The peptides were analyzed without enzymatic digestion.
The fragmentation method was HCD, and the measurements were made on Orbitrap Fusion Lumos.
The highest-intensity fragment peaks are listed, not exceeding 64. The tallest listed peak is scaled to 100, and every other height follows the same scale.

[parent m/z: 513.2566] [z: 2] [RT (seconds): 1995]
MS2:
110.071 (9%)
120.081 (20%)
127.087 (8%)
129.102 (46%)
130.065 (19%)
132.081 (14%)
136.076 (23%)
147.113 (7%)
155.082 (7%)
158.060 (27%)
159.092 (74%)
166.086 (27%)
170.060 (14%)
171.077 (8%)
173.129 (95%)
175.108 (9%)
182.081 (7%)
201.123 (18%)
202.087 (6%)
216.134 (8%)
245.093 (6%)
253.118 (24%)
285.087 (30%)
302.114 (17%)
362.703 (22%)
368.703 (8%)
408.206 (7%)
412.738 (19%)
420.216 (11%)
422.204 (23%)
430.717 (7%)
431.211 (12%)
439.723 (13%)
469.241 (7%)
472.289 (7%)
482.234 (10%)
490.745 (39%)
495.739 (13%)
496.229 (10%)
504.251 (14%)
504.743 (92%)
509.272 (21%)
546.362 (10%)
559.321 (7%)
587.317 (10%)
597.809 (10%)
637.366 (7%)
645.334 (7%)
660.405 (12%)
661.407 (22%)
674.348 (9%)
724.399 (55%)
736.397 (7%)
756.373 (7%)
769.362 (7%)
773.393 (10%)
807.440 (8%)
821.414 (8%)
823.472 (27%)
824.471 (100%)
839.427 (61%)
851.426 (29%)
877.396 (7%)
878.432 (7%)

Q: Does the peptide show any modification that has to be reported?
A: No modification to report.

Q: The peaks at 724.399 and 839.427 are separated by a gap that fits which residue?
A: A gap of 115.028 fits aspartate (D), residue mass 115.027.

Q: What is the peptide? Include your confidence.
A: WDSKKQSF (0.99)

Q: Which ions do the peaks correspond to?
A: 166.086 is y1, 253.118 is y2, 509.272 is y4, 637.366 is y5, 724.399 is y6, 362.703 is y6²⁺, 839.427 is y7, 420.216 is y7²⁺, 302.114 is b2, 645.334 is b5, 773.393 is b6, 430.717 is b7²⁺, 821.414 is y7-H2O, 756.373 is b6-NH3, 422.204 is b7-NH3²⁺, 504.251 is precursor-H2O²⁺, 504.743 is precursor-NH3²⁺, 472.289 is internal-SKKQ, 120.081 is imm(F), 159.092 is imm(W)

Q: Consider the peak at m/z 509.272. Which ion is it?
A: m/z 509.272: y4, the last 4 residues (KQSF), charge 1+.

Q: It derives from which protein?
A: 5'-AMP-activated protein kinase subunit gamma-1 (PRKAG1, P54619), residues 75 to 82 (other genes whose proteins hold it: 1).

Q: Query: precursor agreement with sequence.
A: The m/z calculates to 513.2562, so the error is +0.8 ppm.